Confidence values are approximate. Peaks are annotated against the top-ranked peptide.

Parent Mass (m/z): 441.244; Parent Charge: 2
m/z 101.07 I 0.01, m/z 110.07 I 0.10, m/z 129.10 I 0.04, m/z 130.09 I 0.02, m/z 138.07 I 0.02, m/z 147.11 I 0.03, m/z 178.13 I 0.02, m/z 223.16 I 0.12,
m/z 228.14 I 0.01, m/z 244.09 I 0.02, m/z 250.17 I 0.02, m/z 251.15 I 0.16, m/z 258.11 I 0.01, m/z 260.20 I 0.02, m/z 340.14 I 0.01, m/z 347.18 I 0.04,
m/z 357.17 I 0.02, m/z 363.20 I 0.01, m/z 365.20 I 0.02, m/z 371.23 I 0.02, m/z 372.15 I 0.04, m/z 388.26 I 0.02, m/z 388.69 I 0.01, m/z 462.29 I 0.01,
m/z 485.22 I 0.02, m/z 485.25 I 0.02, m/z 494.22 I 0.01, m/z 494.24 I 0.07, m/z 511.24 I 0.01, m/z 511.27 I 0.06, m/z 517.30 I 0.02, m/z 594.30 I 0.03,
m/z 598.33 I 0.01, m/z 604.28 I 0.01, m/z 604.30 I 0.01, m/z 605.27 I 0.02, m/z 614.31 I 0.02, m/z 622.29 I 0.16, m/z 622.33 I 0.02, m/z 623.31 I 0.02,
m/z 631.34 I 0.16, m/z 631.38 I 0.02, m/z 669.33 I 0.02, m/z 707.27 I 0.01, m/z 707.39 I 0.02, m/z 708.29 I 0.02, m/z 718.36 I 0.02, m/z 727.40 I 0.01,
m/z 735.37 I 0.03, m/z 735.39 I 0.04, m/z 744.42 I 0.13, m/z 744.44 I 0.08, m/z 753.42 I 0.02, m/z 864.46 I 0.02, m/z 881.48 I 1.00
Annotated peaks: {"147.11": "y1 +K", "260.20": "y2 +I", "388.26": "y3 +Q", "517.30": "y4 +E", "631.34": "y5 +N", "744.42": "y6 +L", "251.15": "b2 +HL", "365.20": "b3 +N", "494.24": "b4 +E", "622.29": "b5 +Q", "735.39": "b6 +I", "130.09": "y1-NH3", "371.23": "y3-NH3", "614.31": "y5-NH3", "727.40": "y6-NH3", "347.18": "b3-H2O", "604.28": "b5-H2O", "605.27": "b5-NH3", "718.36": "b6-NH3", "223.16": "a2", "594.30": "a5", "707.39": "a6", "228.14": "internal LN", "258.11": "internal EQ", "372.15": "internal NEQ", "101.07": "Imm-Q", "110.07": "Imm-H"}
Proposed sequence: HLNEQIK - 99%
Theoretical neutral mass: 880.4767 Da; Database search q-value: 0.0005; Source protein: Major antigen (A0A0K0ES28); Taxon: Strongyloides stercoralis

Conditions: The origin of the sample is Strongyloides stercoralis. Sample details: material: infective third-stage larvae (iL3); time: 3 days agar plate culture; extract: RapiGest SF in TEAB lysate, tryptic digest. enzyme=trypsin. The measurements were made on TripleTOF 5600.